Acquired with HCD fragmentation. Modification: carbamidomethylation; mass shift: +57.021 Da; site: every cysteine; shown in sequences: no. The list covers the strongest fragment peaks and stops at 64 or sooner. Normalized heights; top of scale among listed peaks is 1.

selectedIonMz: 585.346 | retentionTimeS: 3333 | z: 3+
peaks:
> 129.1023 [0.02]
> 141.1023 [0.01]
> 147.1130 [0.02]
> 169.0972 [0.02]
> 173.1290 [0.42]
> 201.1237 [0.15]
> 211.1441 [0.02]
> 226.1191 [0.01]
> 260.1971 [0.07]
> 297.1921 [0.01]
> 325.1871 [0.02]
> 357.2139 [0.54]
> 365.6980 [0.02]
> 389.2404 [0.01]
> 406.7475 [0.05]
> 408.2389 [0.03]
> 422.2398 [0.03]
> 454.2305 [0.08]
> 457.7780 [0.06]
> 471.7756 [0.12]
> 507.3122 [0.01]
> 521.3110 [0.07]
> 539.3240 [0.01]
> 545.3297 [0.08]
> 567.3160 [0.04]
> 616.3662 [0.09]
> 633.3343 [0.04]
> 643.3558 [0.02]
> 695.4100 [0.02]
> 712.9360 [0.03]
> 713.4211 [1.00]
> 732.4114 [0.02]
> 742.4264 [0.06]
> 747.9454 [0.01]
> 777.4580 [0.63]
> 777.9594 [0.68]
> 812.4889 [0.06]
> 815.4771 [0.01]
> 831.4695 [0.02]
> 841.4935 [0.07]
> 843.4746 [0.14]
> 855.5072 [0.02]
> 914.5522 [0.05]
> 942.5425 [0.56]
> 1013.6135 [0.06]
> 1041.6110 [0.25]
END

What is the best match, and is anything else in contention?
(+42.01)-SLSFRPIVVPAGVELK, firm, 99%

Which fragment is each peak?
713.4211	y7
942.5425	b8
357.2139	y7^2+
173.1290	int(LS-28)
1041.6110	b9
201.1237	int(LS)
843.4746	b7
471.7756	b8^2+
616.3662	y6
454.2305	int(PAGVE)
545.3297	y5
521.3110	b9^2+
260.1971	y2
812.4889	y8
1013.6135	a9
914.5522	a8
406.7475	y8^2+
567.3160	int(PAGVEL)
633.3343	b5
712.9360	y13^2+
422.2398	b7^2+
169.0972	int(PA)
695.4100	y7-18
325.1871	int(VPAG)
147.1130	y1
365.6980	b6^2+
211.1441	int(PI)
129.1023	y1-18
141.1023	int(PA-28)
226.1191	int(PAG)
815.4771	a7
389.2404	y3
747.9454	y14-17^2+

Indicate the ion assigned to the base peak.
That peak, m/z 713.4211, is y7: the last 7 residues (PAGVELK), charge 1+.

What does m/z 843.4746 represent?
m/z 843.4746, ion b7, the first 7 residues (SLSFRPI), charge 1+.

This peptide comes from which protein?
NAD kinase (NADK, O95544), residues 352 to 367.

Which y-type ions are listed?
y1, y2, y3, y5, y6, y7, y8 and y13.